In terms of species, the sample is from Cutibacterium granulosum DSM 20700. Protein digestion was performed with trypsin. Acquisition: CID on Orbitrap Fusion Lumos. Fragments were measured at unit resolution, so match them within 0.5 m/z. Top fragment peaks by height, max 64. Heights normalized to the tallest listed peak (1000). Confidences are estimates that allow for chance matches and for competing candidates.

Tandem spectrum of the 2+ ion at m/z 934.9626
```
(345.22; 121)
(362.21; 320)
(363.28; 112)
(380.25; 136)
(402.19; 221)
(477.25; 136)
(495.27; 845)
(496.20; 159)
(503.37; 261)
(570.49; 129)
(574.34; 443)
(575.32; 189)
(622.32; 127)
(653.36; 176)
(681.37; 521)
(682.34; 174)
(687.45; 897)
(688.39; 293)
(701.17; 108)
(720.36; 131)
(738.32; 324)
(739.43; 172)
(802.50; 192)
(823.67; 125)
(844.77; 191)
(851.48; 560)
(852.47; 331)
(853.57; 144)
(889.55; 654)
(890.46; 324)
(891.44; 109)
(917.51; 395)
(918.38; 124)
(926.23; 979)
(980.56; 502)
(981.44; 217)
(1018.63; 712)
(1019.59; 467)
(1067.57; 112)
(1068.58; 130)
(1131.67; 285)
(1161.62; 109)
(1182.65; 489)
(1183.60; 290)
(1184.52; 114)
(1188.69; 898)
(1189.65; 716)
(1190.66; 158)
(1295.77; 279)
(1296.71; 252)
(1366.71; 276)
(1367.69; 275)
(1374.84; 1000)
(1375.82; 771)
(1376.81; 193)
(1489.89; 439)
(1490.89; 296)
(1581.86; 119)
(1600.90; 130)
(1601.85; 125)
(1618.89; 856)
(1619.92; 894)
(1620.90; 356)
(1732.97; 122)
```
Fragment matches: 362.21: b3-H2O | 363.28: b3-H2O M+1 | 380.25: b3 | 402.19: y3 | 477.25: b4-H2O | 495.27: b4 | 496.20: b4 M+1 | 503.37: y4 | 574.34: y5 | 575.32: y5 M+1 | 653.36: a5 | 681.37: b5 | 682.34: b5 M+1 | 687.45: y6 | 688.39: y6 M+1 | 720.36: b6-H2O | 738.32: b6 | 739.43: b6 M+1 | 802.50: y7 | 851.48: b7 | 852.47: b7 M+1 | 889.55: y8 | 890.46: y8 M+1 | 926.23: prec-H2O²⁺ | 980.56: b8 | 981.44: b8 M+1 | 1018.63: y9 | 1019.59: y9 M+1 | 1067.57: b9 | 1131.67: y10 | 1182.65: b10 | 1183.60: b10 M+1 | 1188.69: y11 | 1189.65: y11 M+1 | 1295.77: b11 | 1296.71: b11 M+1 | 1366.71: b12 | 1367.69: b12 M+1 | 1374.84: y12 | 1375.82: y12 M+1 | 1489.89: y13 | 1490.89: y13 M+1 | 1600.90: y14-H2O | 1618.89: y14 | 1619.92: y14 M+1
What it could be:
1. HLEDWGLESDIATLNR (high, 99%)
Chemical formula: C81H125N23O28 | Monoisotopic mass: 1867.9064 Da | Matched intensity: 86% | Bond coverage: 12 of 15 | Residues the ladder does not order: H1-L2, L14-R16